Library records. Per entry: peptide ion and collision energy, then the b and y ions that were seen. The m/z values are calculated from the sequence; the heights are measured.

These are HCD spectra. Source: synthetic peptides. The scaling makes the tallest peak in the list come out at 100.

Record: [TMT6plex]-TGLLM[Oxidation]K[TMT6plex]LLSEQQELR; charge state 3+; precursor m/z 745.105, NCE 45
175.119 100 y(1)
288.203 95 y(2)
331.218 33 b(1)
388.239 63 b(2)
417.246 8 y(3)
501.323 94 b(3)
545.304 11 y(4)
559.854 9 b(6)^2+
614.407 50 b(4)
616.396 7 b(7)^2+
672.938 2 b(8)^2+
673.363 40 y(5)
716.454 3 b(9)^2+
736.935 11 y(10)^2+
761.443 2 b(5)
802.405 16 y(6)
889.437 41 y(7)
1002.521 36 y(8)
1115.605 30 y(9)
1472.863 4 y(10)

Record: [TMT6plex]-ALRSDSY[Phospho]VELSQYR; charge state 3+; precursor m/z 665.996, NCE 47
175.119 90 y(1)
285.700 34 b(3)^2+
301.207 48 b(1)
329.216 5 b(4)^2+
338.182 22 y(2)
386.729 100 b(5)^2+
414.291 35 b(2)
430.245 28 b(6)^2+
466.241 12 y(3)
551.760 35 b(7)^2+
553.273 36 y(4)
570.393 3 b(3)
601.294 18 b(8)^2+
657.424 3 b(4)
665.816 32 b(9)^2+
666.357 36 y(5)
772.451 6 b(5)
795.400 25 y(6)
859.484 2 b(6)
894.468 12 y(7)
1102.513 2 b(7)
1137.498 2 y(8)
1224.530 3 y(9)

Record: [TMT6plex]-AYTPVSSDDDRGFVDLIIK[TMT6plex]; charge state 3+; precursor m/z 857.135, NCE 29
301.207 34 b(1)
376.276 60 y(1)
464.271 27 b(2)
489.360 34 y(2)
565.318 53 b(3)
602.444 15 y(3)
645.411 45 y(9)^2+
662.371 5 b(4)
702.924 100 y(10)^2+
715.528 68 y(4)
718.846 14 b(11)^2+
760.438 39 y(11)^2+
761.440 30 b(5)
830.555 14 y(5)
848.472 21 b(6)
870.426 6 b(14)^2+
904.983 8 y(14)^2+
927.939 84 b(15)^2+
929.623 8 y(6)
935.504 6 b(7)
984.481 11 b(16)^2+
1003.044 51 y(16)^2+
1041.023 19 b(17)^2+
1050.531 29 b(8)
1053.568 22 y(17)^2+
1097.565 13 b(18)^2+
1133.713 13 y(8)
1135.099 22 y(18)^2+
1165.557 42 b(9)
1280.584 17 b(10)

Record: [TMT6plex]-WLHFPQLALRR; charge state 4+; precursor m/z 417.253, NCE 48
175.119 56 y(1)
258.174 1 y(4)^2+
314.716 4 y(5)^2+
331.220 2 y(2)
333.700 4 b(3)^2+
334.207 1 y(8)^3+
378.746 6 y(6)^2+
416.250 100 b(1)
427.272 18 y(7)^2+
444.304 1 y(3)
515.341 3 y(4)
529.334 38 b(2)
628.425 2 y(5)
666.393 4 b(3)
756.484 2 y(6)

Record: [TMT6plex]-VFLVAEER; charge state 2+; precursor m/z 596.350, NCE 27
175.119 74 y(1)
304.162 100 y(2)
329.239 46 b(1)
433.204 2 y(3)
476.307 11 b(2)
504.241 7 y(4)
589.391 16 b(3)
603.310 8 y(5)
688.460 24 b(4)
716.394 7 y(6)
759.497 15 b(5)
863.462 26 y(7)
888.539 46 b(6)
1017.582 20 b(7)

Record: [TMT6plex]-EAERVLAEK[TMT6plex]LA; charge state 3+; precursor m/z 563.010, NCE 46
203.139 7 y(2)
358.200 56 b(4)^2+
359.213 81 b(1)
407.735 7 b(5)^2+
430.250 93 b(2)
464.277 12 b(6)^2+
499.795 16 b(7)^2+
559.292 100 b(3)
560.397 47 y(3)
564.317 42 b(8)^2+
664.909 42 y(10)^2+
689.440 53 y(4)
715.394 14 b(4)
760.477 67 y(5)
814.462 7 b(5)
873.561 40 y(6)
972.629 12 y(7)
998.583 7 b(7)
1127.626 44 b(8)

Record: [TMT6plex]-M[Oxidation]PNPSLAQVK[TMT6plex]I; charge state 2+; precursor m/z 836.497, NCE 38
377.206 100 b(1)
489.360 71 y(2)
542.850 14 y(8)^2+
588.301 15 b(3)
588.428 43 y(3)
648.398 7 y(10)^2+
716.487 41 y(4)
770.950 6 b(10)^2+
787.524 54 y(5)
885.470 3 b(6)
900.608 20 y(6)
956.507 6 b(7)
987.640 13 y(7)
1084.693 72 y(8)
1183.634 4 b(9)
1198.736 7 y(9)
1295.788 68 y(10)

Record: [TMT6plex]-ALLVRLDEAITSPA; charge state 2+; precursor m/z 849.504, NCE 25
187.108 43 y(2)
274.140 16 y(3)
301.207 4 b(1)
375.187 3 y(4)
414.291 3 b(2)
488.271 2 y(5)
505.832 14 b(7)^2+
527.375 3 b(3)
570.353 6 b(8)^2+
605.871 5 b(9)^2+
662.414 19 b(10)^2+
688.351 2 y(7)
712.937 31 b(11)^2+
756.453 100 b(12)^2+
804.980 9 b(13)^2+
1010.656 4 b(7)
1072.563 2 y(10)
1139.699 2 b(8)
1210.736 2 b(9)
1323.820 11 b(10)
1397.800 2 y(13)
1424.867 6 b(11)
1511.899 14 b(12)

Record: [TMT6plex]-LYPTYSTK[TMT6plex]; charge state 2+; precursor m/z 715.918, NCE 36
343.254 92 b(1)
376.276 19 y(1)
463.263 5 y(6)^2+
477.323 15 y(2)
506.318 72 b(2)
544.795 4 y(7)^2+
564.355 24 y(3)
603.370 2 b(3)
704.418 7 b(4)
727.419 18 y(4)
828.466 12 y(5)
867.481 6 b(5)
925.519 100 y(6)
954.513 4 b(6)
1055.561 2 b(7)
1088.583 33 y(7)

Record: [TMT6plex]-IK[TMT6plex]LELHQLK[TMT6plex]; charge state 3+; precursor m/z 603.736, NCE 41
245.184 1 y(2)^2+
343.254 28 b(1)
350.760 18 b(2)^2+
376.276 66 y(1)
377.742 14 y(4)^2+
407.302 15 b(3)^2+
434.284 3 y(5)^2+
471.823 100 b(4)^2+
489.360 64 y(2)
528.365 34 b(5)^2+
596.895 30 b(6)^2+
617.418 53 y(3)
660.924 19 b(7)^2+
700.512 18 b(2)
717.466 2 b(8)^2+
733.977 8 y(8)^2+
754.477 25 y(4)
813.596 9 b(3)
867.561 11 y(5)
942.639 39 b(4)
996.604 8 y(6)
1055.723 17 b(5)
1109.688 6 y(7)
1192.782 4 b(6)

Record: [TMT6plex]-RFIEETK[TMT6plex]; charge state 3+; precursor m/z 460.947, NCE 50
193.639 100 b(1)^2+
239.165 5 y(2)^2+
267.173 15 b(2)^2+
323.716 8 b(3)^2+
376.276 88 y(1)
386.271 36 b(1)
388.237 20 b(4)^2+
477.323 50 y(2)
533.340 23 b(2)
606.366 10 y(3)
646.424 7 b(3)
735.409 7 y(4)
775.466 16 b(4)

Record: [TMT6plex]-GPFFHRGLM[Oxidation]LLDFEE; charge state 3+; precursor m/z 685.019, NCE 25
148.060 40 y(1)
277.103 14 y(2)
408.224 1 b(5)^2+
424.171 11 y(3)
486.274 4 b(6)^2+
531.313 1 b(3)
539.198 4 y(4)
571.327 6 b(8)^2+
644.845 13 b(9)^2+
652.282 1 y(5)
678.381 2 b(4)
701.387 23 b(10)^2+
757.929 47 b(11)^2+
765.367 2 y(6)
815.440 100 b(5)
888.977 54 b(13)^2+
953.498 43 b(14)^2+

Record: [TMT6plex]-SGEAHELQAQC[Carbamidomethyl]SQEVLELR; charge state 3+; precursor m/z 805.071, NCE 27
175.119 10 y(1)
288.203 20 y(2)
356.185 34 b(5)^2+
417.246 12 y(3)
420.706 100 b(6)^2+
477.248 56 b(7)^2+
503.266 8 b(3)
530.330 13 y(4)
541.277 85 b(8)^2+
567.285 2 y(9)^2+
574.303 16 b(4)
576.796 56 b(9)^2+
629.398 10 y(5)
631.314 2 y(10)^2+
640.825 33 b(10)^2+
666.832 2 y(11)^2+
711.362 14 b(5)
720.841 12 b(11)^2+
730.862 2 y(12)^2+
758.441 10 y(6)
764.357 3 b(12)^2+
787.404 3 y(13)^2+
828.386 7 b(13)^2+
840.405 14 b(6)
886.499 8 y(7)
892.907 15 b(14)^2+
920.455 2 y(15)^2+
942.441 9 b(15)^2+
953.489 12 b(7)
955.973 2 y(16)^2+
973.531 22 y(8)
998.983 4 b(16)^2+
1063.505 3 b(17)^2+
1081.548 5 b(8)
1120.047 2 b(18)^2+
1133.562 26 y(9)
1152.585 4 b(9)
1261.620 20 y(10)
1280.643 2 b(10)
1332.658 21 y(11)
1460.716 8 y(12)
1573.800 3 y(13)